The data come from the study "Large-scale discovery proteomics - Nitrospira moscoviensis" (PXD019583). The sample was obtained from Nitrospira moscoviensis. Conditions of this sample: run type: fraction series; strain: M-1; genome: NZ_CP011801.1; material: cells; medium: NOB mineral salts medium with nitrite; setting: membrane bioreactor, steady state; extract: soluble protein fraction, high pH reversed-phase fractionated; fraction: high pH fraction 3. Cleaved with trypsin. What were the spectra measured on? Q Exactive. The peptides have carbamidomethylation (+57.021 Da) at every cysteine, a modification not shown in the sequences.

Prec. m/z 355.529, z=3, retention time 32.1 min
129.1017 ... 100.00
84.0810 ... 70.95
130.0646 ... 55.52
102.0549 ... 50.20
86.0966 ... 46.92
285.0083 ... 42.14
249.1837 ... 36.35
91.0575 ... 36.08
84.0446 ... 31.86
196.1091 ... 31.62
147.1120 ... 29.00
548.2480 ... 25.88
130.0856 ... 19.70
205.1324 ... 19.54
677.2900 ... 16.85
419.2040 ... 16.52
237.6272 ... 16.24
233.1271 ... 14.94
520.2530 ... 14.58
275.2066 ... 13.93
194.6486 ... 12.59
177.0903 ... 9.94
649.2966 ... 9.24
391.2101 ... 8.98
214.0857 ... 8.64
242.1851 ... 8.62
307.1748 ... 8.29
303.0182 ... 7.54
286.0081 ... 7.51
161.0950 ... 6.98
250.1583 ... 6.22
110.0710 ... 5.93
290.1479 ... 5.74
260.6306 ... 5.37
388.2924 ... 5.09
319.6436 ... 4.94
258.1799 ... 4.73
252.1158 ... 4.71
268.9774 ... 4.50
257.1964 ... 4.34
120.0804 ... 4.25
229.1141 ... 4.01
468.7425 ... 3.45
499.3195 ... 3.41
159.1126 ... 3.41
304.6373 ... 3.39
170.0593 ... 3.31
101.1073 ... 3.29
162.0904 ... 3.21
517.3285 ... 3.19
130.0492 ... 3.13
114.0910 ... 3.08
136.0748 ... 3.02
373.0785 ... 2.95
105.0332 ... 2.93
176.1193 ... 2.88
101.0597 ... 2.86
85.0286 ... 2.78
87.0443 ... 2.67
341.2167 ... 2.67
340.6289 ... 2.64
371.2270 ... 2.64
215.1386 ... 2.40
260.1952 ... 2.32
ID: RVM(diox)EELKK
Confidence in the match: 85%
Next best: other, 15%
Mods: dioxidation on M3 | Explained intensity: 55% | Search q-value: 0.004 | Protein: Putative Peptidylprolyl isomerase (NITMOv2_4629, A0A0K2GJ80) | Organism: Nitrospira moscoviensis | Order not shown by the fragments: R1-M3
Ion assignments:
* 84.0446 = imm E-H2O
* 84.0810 = imm K-NH3
* 86.0966 = imm L/I
* 101.1073 = imm K
* 102.0549 = imm E
* 120.0804 = b2-NH3²⁺
* 129.1017 = y1-H2O
* 130.0856 = y1-NH3
* 147.1120 = y1
* 194.6486 = y3²⁺
* 257.1964 = y2-H2O
* 258.1799 = y2-NH3
* 275.2066 = y2
* 371.2270 = internal ELK
* 388.2924 = y3
* 391.2101 = a3
* 419.2040 = b3
* 499.3195 = y4-H2O
* 517.3285 = y4
* 520.2530 = a4
* 548.2480 = b4
* 649.2966 = a5
* 677.2900 = b5